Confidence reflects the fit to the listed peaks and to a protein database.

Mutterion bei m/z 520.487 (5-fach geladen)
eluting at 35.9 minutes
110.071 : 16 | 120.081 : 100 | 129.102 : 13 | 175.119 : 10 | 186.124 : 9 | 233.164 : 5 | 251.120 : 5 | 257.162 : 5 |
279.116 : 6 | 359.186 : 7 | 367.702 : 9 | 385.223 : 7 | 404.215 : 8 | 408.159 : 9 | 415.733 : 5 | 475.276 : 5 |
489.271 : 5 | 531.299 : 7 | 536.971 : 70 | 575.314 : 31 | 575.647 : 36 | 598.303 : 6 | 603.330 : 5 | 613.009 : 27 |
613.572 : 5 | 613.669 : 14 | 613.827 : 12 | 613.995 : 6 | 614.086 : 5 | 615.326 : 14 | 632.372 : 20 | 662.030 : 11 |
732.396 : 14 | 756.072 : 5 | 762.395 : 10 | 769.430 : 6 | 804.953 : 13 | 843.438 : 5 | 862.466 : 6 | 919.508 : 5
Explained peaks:
m/z 175.119: y_1 +R
m/z 632.372: y_5
m/z 769.430: y_6 +H
m/z 385.223: y_6(2+)
m/z 804.953: y_14(2+)
m/z 536.971: y_14(3+)
m/z 862.466: y_15(2+) +D
m/z 575.314: y_15(3+)
m/z 613.009: y_16(3+) +L
m/z 662.030: y_17(3+) +F
m/z 756.072: y_20(3+) +APN
m/z 615.326: b_6
m/z 762.395: b_7 +F
m/z 598.303: b_6-NH3
m/z 186.124: internal-GK
m/z 257.162: internal-GKA
m/z 110.071: immonium H
m/z 120.081: immonium F
m/z 575.647: y_15(3+) isotope
Suggested sequence: FGKAPNFLDPVRGLLTCHIDTKR (highly likely)
Calculated monoisotopic mass: 2597.3900 Da; Share of listed intensity explained: 73%; Cleavages seen: 8 of 22; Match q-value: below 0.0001; Observed mass: 2597.399 Da; Order not shown by the fragments: F1-K3, A4-N6, P10-C17, I19-K22

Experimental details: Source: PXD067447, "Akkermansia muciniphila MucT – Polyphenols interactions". Sample organism: Akkermansia muciniphila ATCC BAA-835. Conditions of this sample: strain: MucT (ATCC BAA-835); material: cells; medium: basal medium; treatment: vehicle control; time: 12 h. The digestion used trypsin. Mass spectrometer: Orbitrap Exploris 480. Fragmentation method: HCD.